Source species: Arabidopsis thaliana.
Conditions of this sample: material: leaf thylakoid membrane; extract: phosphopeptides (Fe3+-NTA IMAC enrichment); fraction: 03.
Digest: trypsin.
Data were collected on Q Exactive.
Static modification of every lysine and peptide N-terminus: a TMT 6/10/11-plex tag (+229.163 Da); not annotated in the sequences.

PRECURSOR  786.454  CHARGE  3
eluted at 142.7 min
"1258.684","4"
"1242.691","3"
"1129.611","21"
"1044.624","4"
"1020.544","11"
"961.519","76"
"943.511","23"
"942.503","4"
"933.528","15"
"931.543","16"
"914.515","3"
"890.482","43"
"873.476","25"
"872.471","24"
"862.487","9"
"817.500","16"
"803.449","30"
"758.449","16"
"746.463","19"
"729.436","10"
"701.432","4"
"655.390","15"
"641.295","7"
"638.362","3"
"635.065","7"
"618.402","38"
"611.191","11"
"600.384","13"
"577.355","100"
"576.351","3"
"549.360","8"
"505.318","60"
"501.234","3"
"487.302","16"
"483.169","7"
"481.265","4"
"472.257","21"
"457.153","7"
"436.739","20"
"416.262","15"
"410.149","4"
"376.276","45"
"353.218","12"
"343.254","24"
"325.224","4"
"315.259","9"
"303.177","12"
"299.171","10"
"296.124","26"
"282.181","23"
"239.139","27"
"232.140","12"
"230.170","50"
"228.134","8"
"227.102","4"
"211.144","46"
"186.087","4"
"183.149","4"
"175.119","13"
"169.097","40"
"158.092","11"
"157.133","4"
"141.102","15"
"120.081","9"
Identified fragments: {"internal-AP-CO": 141.102, "internal-NA-CO": 158.092, "internal-AP": 169.097, "internal-NA": 186.087, "internal-PE": 227.102, "internal-LN": 228.134, "whole tag": 230.170, "internal-PAL": 282.181, "internal-ALN": 299.171, "a1": 315.259, "b1": 343.254, "internal-APAL": 353.218, "y1": 376.276, "y2": 505.318, "a3": 549.360, "b3": 577.355, "y3": 618.402, "y4-NH3": 729.436, "y4": 746.463, "b5": 803.449, "y5": 817.500, "a6": 862.487, "b6-H2O": 872.471, "b6-H2O 13C": 873.476, "b6": 890.482, "y6-NH3": 914.515, "y6": 931.543, "a7": 933.528, "b7-H2O": 943.511, "b7": 961.519, "y7": 1044.624, "b9": 1129.611, "b10": 1242.691}
Ranked matches:
1. LYAPESAPALALNAQIEK (prob. 99%)
Mods: only the fixed ones
Molecular formula: C102[13C]8H179N23[15N]2O31
Cleavages seen: 14 of 17
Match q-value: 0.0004
Precursor neutral mass: 2356.340 Da
Order not shown by the fragments: Y2-A3, P4-E5, P8-A9